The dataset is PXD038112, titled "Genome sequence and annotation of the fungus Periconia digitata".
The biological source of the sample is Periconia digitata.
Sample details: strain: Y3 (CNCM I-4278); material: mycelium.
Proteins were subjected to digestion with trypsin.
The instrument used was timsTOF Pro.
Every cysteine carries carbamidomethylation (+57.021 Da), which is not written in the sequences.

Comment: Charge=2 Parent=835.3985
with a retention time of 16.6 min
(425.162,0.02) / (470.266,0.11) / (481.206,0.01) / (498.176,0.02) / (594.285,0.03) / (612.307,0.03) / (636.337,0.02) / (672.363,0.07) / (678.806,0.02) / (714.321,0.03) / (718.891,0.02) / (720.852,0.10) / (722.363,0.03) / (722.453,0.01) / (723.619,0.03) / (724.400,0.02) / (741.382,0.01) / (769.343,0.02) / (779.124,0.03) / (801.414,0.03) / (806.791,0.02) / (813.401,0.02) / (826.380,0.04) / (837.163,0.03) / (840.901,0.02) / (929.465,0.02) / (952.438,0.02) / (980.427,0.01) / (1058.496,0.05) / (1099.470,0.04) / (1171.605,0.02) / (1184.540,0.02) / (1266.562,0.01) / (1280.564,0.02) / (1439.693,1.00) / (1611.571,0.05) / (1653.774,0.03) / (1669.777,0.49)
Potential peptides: {"ETPGNIEQETTPTPR": 0.99}
Mods: none
Calculated mass: 1668.7955 Da
Explained intensity: 57%
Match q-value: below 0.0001
Species: Periconia digitata
Neutral mass: 1668.782 Da
Residues the ladder does not order: E1-T2, P3-N5, P12-R15
Fragment annotation:
* 470.266 = y4
* 672.363 = y6 +TT
* 801.414 = y7 +E
* 929.465 = y8 +Q
* 1058.496 = y9 +E
* 1171.605 = y10 +I
* 1439.693 = y13 +PGN
* 612.307 = b6
* 1099.470 = b10
* 481.206 = b5-H2O
* 594.285 = b6-H2O
* 980.427 = b9-H2O
* 1280.564 = b12-NH3
* 826.380 = prec-H2O++